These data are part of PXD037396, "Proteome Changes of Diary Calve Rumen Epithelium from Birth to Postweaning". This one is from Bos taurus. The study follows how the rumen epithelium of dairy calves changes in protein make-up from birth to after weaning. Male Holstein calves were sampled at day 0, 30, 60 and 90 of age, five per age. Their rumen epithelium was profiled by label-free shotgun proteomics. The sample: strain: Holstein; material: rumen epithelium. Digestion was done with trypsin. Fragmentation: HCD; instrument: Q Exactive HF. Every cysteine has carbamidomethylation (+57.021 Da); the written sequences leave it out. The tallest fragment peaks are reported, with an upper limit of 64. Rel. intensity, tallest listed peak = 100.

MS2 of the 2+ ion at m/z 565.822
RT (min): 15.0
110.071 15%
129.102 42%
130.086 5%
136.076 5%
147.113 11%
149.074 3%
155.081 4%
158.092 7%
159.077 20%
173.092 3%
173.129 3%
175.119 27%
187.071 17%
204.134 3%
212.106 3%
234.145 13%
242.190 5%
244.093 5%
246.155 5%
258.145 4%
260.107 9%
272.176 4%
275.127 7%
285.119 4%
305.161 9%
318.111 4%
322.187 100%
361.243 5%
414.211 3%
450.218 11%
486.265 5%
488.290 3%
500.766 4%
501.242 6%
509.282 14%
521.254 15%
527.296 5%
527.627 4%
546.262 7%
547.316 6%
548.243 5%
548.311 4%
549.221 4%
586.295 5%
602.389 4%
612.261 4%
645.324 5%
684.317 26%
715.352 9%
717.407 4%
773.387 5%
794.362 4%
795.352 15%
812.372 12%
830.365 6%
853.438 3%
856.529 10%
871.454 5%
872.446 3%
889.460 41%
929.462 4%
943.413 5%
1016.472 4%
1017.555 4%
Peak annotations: 147.113 is y1+ +K, 361.243 is y3+ +TI, 602.389 is y5+ +LQ, 717.407 is y6+ +D, 889.460 is y8+ +GD, 1017.555 is y9+ +K, 509.282 is y9++, 242.190 is b2+ +LK, 871.454 is b8+, 129.102 is y1-H2O+, 130.086 is y1-NH3+, 872.446 is y8-NH3+, 500.766 is y9-NH3++, 853.438 is b8-H2O+
Peptide call: LKGDDLQTIK
Conf.: 0.99
Mods: none
Chemical formula: C49H87N13O17
Calculated monoisotopic mass: 1129.6343 Da
Share of listed intensity explained: 24%
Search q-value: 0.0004
Measured neutral mass: 1129.629 Da
Order not fixed by the main ion series: G3-D4, L6-Q7
Likely also present: DAMQYASESK (2+), giving 187.071 is b2+, 234.145 is y2+, 318.111 is b3+, 450.218 is y4+, 521.254 is y5+, 684.317 is y6+, 943.413 is y8+